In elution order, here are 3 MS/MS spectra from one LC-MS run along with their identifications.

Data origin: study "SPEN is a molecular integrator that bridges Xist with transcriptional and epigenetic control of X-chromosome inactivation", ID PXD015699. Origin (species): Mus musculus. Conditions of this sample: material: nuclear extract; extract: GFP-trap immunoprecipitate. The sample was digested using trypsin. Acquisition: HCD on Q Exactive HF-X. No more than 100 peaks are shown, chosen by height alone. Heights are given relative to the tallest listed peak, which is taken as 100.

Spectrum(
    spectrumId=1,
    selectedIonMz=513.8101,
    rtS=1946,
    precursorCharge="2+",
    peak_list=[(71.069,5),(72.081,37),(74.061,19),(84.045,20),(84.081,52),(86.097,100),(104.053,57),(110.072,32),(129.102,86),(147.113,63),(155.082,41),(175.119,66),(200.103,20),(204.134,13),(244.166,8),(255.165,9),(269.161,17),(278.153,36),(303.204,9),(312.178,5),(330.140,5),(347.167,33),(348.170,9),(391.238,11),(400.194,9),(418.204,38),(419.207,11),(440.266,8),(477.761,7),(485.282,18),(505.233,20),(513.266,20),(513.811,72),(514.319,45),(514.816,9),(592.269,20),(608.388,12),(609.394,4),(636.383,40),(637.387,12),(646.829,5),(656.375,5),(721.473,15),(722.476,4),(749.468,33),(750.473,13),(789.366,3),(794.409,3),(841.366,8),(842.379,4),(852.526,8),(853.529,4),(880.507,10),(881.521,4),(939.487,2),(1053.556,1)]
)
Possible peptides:
1. RVPSPVLMK (confidence 0.99)
Fragment ions:
- imm. V, 72.081
- imm. K-NH3, 84.081
- imm. L/I, 86.097
- imm. M, 104.053
- y1-H2O, 129.102
- y1, 147.113
- b5²⁺, 269.161
- y2, 278.153
- y3, 391.238
- b4, 440.266
- precursor²⁺, 513.811
- a6, 608.388
- a6 13C, 609.394
- b6, 636.383
- b6 13C, 637.387
- y6-H2O, 656.375
- a7, 721.473
- a7 13C, 722.476
- b7, 749.468
- b7 13C, 750.473
- b8, 880.507

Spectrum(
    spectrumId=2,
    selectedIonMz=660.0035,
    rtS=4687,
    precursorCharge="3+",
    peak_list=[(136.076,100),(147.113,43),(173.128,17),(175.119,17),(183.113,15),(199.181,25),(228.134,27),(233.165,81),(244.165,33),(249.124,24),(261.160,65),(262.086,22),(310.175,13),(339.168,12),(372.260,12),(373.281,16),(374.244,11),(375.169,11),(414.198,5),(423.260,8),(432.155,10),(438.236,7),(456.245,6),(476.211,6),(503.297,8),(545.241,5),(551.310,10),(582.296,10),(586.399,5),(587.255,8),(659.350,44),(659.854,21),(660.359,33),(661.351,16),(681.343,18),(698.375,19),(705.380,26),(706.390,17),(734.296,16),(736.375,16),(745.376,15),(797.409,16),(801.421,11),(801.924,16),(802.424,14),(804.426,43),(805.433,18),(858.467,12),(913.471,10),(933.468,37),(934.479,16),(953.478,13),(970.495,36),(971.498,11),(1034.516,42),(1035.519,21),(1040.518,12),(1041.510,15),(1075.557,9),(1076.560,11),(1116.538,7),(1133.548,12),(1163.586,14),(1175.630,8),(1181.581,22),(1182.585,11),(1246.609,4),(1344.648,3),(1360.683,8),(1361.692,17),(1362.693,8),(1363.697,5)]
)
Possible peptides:
1. LNNPGTTVFTEDCNVLLK (confidence 0.90)
Fragment ions:
- y1, 147.113
- b2, 228.134
- y3, 373.281
- internal DCNV, 432.155
- internal PGTTV, 456.245
- y10-H2O²⁺, 582.296
- y5, 586.399
- b8, 797.409
- y7, 804.426
- y7 13C, 805.433
- y8, 933.468
- y8 13C, 934.479
- y9, 1034.516
- y9 13C, 1035.519
- y10-H2O, 1163.586
- y10, 1181.581
- y10 13C, 1182.585
Further peaks fit a co-eluting peptide: FLILQGEVEQIAMMKPK, charge 3, m/z 659.03; its peaks: y2 244.165, b2 261.160, y3 372.260, b3 374.244, y4 503.297, y6 705.380, y9 1075.557

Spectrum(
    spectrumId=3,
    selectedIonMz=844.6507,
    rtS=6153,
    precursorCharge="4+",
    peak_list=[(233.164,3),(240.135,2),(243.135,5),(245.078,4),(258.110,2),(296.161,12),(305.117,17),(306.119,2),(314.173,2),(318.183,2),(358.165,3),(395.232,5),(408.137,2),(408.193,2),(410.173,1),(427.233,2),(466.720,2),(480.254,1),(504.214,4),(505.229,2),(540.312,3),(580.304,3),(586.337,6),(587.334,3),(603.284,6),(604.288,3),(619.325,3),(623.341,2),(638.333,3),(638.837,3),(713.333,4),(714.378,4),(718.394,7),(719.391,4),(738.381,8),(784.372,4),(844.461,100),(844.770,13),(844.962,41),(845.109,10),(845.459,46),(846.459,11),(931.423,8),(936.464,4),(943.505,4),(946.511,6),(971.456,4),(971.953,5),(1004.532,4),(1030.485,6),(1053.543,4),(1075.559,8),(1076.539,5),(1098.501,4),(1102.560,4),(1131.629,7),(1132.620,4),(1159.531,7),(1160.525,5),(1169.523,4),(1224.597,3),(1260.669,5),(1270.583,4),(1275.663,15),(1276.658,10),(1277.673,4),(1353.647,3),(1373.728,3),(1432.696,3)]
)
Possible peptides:
1. RVEYAVLDELEDFTDNLELDEEGTGGFTAK (confidence 0.90)
Fragment ions:
- y6, 580.304
- b5, 619.325
- b6, 718.394
- b6 13C, 719.391
- y8, 738.381
- b8, 946.511
- b9, 1075.559
- y12, 1224.597
- y13, 1353.647
- b12, 1432.696